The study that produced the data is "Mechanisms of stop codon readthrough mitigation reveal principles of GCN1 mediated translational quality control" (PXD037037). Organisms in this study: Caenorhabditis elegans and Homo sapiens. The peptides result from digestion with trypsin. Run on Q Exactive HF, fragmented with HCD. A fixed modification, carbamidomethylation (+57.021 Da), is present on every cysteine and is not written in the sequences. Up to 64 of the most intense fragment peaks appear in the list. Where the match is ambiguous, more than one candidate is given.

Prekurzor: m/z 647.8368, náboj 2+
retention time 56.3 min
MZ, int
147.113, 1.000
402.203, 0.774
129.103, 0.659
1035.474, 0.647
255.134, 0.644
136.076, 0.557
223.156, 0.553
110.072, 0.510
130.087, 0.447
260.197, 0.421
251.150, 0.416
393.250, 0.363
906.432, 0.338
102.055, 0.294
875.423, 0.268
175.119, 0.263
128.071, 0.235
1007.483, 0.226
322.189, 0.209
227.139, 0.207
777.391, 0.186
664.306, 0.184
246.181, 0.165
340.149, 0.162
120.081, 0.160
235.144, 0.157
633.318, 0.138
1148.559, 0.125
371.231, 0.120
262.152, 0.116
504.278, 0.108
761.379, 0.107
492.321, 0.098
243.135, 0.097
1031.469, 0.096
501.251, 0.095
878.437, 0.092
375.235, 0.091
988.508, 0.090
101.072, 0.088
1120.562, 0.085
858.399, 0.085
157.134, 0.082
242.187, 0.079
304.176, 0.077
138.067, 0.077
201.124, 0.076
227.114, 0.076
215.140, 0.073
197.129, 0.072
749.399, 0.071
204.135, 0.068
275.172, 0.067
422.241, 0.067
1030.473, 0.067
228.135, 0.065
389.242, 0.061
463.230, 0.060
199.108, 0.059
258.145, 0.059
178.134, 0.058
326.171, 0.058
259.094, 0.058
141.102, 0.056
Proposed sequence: SRQEYLEELK
Posterior probability: 99%
Mods: none
Elemental formula: C56H91N15O20
Calculated mass: 1293.6565 Da
Precursor error: +2.0 ppm
Matched intensity: 44%
Cleavages seen: 5 of 9
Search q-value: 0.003
Protein: Uncharacterized protein ZK1073.1 (ZK1073.1, O02485)
Protein's organism: Caenorhabditis elegans
Explained peaks: imm(Q) (101.07); imm(E) (102.06); y1-H2O+ (129.10); y1-NH3+ (130.09); imm(Y) (136.08); y1+ (147.11); b2-NH3+ (227.11); y2-H2O+ (242.19); y2+ (260.20); y3-H2O+ (371.23); y3+ (389.24); b5+ (664.31); a6+ (749.40); b6+ (777.39); a7+ (878.44); b7+ (906.43); a8+ (1007.48); b8+ (1035.47); a9+ (1120.56); b9+ (1148.56)